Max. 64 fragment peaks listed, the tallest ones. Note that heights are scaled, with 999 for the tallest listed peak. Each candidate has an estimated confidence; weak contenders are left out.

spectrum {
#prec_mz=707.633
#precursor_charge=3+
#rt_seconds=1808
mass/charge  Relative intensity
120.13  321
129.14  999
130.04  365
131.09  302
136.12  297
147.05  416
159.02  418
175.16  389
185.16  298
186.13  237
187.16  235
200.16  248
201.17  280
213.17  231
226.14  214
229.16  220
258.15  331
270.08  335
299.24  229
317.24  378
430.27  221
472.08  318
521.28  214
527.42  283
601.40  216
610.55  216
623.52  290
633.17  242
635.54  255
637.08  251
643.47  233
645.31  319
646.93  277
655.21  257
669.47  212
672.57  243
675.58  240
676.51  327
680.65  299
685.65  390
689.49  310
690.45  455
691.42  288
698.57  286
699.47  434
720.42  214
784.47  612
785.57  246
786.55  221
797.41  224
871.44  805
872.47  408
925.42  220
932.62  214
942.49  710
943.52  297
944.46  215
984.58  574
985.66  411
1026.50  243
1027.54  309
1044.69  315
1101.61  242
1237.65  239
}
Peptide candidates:
1) SAVSDLDEC[Carbamidomethyl]SDPSLSNC[Carbamidomethyl]HK, 90%
Calculated monoisotopic mass: 2119.8786 Da; Matched intensity: 20%; Protein: Uncharacterized protein (A0A913Y8P7); Residues: 2172-2190; Observed mass: 2119.877 Da; Residues the ladder does not order: S1-A2, S4-D11, P12-L14, S15-H18
Ion assignments:
y1: 147.05
y5: 645.31
y8: 942.49
y16++: 932.62
y17+++: 655.21
b2: 159.02
b3: 258.15
y1-H2O: 129.14
y8-NH3: 925.42
y8 iso1: 943.52

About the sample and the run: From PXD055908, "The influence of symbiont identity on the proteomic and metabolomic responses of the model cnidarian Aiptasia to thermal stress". The sample under study is from Exaiptasia diaphana. Conditions of this sample: material: host tissue fraction (symbionts removed). Digestion: trypsin. Run on Orbitrap Fusion Lumos, fragmented with HCD. MS2 resolution: low (0.5 m/z tolerance).